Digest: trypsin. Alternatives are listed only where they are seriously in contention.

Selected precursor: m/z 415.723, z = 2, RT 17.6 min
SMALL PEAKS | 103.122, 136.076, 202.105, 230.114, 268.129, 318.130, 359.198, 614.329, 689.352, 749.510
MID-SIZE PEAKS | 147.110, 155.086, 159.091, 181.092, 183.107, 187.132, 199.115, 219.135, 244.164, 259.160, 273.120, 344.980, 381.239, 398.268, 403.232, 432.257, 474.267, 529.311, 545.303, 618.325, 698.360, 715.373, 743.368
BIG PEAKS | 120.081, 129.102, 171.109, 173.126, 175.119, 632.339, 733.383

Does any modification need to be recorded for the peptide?
No modification to report.

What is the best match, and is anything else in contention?
PTSAAIDR
How sure: 99%

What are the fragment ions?
632.339 [y6], 733.383 [y7], 175.119 [y1], 545.303 [y5], 474.267 [y4], 715.373 [y7-H2O], 403.232 [y3], 273.120 [y2-NH3], 230.114 [internal SAA], 614.329 [y6-H2O], 268.129 [b3-H2O]

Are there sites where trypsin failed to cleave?
Count: 0.

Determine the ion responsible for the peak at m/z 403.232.
m/z 403.232 is assigned as y3, that is, the last 3 residues (IDR), charge 1+.

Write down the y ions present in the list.
y1, y3, y4, y5, y6 and y7.